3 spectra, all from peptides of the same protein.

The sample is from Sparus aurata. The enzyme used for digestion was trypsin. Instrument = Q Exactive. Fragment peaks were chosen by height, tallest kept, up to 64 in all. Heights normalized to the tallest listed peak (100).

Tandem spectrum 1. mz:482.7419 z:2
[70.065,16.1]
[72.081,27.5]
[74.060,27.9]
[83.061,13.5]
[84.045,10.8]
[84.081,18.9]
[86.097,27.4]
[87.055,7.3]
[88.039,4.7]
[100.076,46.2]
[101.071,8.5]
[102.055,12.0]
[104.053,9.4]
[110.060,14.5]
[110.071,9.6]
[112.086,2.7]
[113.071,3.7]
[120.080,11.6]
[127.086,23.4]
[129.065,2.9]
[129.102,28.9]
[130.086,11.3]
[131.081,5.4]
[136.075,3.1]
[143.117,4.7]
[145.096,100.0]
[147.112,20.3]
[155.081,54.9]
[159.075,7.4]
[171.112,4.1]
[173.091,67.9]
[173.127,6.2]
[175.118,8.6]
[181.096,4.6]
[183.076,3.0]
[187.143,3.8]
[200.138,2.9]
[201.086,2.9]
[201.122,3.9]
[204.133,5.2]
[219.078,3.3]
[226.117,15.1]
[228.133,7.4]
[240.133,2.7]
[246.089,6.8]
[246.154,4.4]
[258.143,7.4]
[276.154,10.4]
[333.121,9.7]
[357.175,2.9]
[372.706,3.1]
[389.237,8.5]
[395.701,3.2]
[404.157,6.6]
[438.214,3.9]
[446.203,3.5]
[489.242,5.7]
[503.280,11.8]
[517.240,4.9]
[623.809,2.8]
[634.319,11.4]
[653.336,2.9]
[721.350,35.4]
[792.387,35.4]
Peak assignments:
74.060 → Imm-T
84.045 → Imm-E-H2O
84.081 → Imm-K-NH3
86.097 → Imm-L/I
87.055 → Imm-N
102.055 → Imm-E
104.053 → Imm-M
129.102 → y1-H2O
130.086 → y1-NH3
131.081 → internal AS-CO
145.096 → a2
147.112 → y1
155.081 → b2-H2O
159.075 → internal AS
173.091 → b2
200.138 → internal NL-CO
219.078 → internal SM
226.117 → b3-H2O
228.133 → internal NL
246.089 → internal MN
258.143 → y2-H2O
276.154 → y2
333.121 → internal SMN
357.175 → internal NLE
389.237 → y3
404.157 → internal ASMN
438.214 → y8-H2O²⁺
446.203 → internal SMNL
503.280 → y4
634.319 → y5
721.350 → y6
792.387 → y7
Interpretation: ATASMNLEK - confident

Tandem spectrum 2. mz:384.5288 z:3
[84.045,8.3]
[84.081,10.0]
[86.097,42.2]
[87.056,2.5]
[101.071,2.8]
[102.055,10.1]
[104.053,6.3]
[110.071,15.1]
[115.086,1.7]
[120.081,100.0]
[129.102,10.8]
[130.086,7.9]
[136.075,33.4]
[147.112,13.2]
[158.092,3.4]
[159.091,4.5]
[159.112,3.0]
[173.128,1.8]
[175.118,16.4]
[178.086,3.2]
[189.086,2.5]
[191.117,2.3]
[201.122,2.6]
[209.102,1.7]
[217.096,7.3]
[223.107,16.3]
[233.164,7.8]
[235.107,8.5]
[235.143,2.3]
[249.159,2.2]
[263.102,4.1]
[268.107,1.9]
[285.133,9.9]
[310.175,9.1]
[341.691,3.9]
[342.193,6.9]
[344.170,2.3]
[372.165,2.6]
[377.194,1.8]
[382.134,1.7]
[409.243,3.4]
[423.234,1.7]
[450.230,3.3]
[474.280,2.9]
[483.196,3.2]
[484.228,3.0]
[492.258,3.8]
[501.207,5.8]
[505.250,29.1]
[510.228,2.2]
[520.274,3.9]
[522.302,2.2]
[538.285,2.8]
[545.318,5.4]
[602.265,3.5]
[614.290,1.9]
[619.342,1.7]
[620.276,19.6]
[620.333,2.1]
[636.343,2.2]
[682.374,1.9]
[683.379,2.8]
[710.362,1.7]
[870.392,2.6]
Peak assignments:
84.045 → Imm-E-H2O
84.081 → Imm-K-NH3
86.097 → Imm-L/I
102.055 → Imm-E
110.071 → Imm-H
120.081 → Imm-F
129.102 → y1-H2O
130.086 → y1-NH3
136.075 → Imm-Y
147.112 → y1
285.133 → b2
310.175 → y2
344.170 → a3
372.165 → b3
409.243 → y3
483.196 → b4-H2O
501.207 → b4
520.274 → y4-H2O
538.285 → y4
614.290 → b5
Interpretation: FHSEIEVYK - confident

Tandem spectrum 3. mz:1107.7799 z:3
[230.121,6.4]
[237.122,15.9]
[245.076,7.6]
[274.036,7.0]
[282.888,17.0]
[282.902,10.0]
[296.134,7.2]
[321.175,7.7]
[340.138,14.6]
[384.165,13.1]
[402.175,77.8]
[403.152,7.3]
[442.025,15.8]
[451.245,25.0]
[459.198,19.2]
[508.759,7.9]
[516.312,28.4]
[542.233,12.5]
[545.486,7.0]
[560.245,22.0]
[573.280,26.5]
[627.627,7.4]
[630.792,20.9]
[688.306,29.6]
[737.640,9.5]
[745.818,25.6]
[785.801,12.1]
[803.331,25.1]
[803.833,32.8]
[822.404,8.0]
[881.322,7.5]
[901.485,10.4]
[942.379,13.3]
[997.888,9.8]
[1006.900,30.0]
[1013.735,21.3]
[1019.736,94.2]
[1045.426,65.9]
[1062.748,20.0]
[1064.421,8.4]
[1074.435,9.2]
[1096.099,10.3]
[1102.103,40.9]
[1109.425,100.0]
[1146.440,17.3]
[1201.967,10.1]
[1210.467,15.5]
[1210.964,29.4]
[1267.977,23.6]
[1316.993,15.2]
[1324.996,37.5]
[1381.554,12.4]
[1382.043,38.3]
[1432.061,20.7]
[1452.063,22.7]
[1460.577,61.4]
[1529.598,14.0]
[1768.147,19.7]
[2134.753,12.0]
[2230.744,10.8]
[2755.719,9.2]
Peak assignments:
237.122 → a2
245.076 → internal DE
296.134 → internal HGT
384.165 → b3-H2O
402.175 → b3
451.245 → y7²⁺
459.198 → b4
508.759 → y8²⁺
516.312 → y4
542.233 → b5-H2O
560.245 → b5
573.280 → y9²⁺
630.792 → y10²⁺
688.306 → y11²⁺
745.818 → y12²⁺
803.331 → y13²⁺
803.833 → y13²⁺ isotope
901.485 → y7
942.379 → y15²⁺
997.888 → y16-H2O²⁺
1006.900 → y16²⁺
1019.736 → y25³⁺
1064.421 → y17²⁺
1102.103 → parent-NH3³⁺
1210.467 → y19²⁺
1210.964 → y19²⁺ isotope
1267.977 → y20²⁺
1324.996 → y21²⁺
1432.061 → y23²⁺
1452.063 → y24-NH3²⁺
1460.577 → y24²⁺
Interpretation: TYHGTLNDEYDEYDDDDDEDRNDEVIR - confident

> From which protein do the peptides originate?
Envoplakin-like (LOC115575925, A0A671TZM8).